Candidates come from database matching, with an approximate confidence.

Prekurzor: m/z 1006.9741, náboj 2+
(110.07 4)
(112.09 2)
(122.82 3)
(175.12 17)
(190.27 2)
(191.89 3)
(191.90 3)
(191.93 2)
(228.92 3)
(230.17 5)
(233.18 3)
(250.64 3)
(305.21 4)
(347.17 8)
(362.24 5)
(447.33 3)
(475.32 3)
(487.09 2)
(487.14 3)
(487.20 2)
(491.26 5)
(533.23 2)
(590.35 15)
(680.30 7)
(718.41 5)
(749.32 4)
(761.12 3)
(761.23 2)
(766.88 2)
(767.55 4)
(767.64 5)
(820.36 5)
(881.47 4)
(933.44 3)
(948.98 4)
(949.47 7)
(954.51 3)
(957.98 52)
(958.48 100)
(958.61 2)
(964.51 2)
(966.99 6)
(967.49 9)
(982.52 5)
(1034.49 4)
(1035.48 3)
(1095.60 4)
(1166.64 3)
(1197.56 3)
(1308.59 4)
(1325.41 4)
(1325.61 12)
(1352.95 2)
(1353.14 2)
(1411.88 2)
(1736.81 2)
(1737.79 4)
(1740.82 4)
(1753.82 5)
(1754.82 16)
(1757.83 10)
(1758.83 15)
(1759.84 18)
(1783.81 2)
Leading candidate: (tmtpro)-GLDQYTLAS(ph)FGEGDR
Est. probability: 0.99
Modified residues: a TMTpro tag on the N-terminus and phosphorylation on S9 | Chemical formula: C78[13C]7H131N20[15N]2O32P | Calculated mass: 2011.9213 Da | Cleavages seen: 12 of 14 | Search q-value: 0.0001 | Protein match: Protein furry homolog (Fry, E9Q8I9) | Order taken from the database: G11-E12, G13-D14
Ion assignments:
ion	m/z
imm(R-17)	112.09
y1	175.12
cleaved tag	305.21
y3	347.17
b1	362.24
a2	447.33
b2	475.32
y5	533.23
b3	590.35
y6	680.30
b4	718.41
y7-98	749.32
y8-98	820.36
b5	881.47
y9-98	933.44
parent-98^2	957.98
parent-98^2 M+1	958.48
b6-18	964.51
b6	982.52
y10-98	1034.49
b7	1095.60
b8	1166.64
y11-98	1197.56
y12-98	1325.61

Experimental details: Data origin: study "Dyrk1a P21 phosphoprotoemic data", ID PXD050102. The sample was sourced from Mus musculus. The study characterises knock-in mice carrying a human autism-linked Dyrk1a frameshift mutation (I48K) and tests whether early chronic lithium treatment rescues their phenotypes. Whole-brain phospho-proteomes were compared between wild-type and mutant mice, vehicle- or lithium-treated, at postnatal day 21. Only two fraction runs are deposited, so each run likely holds several conditions. Conditions of this sample: material: whole brain; time: postnatal day 21; extract: phosphopeptide immunoaffinity enrichment. Protein digestion was performed with trypsin. Instrument: Orbitrap Fusion, HCD.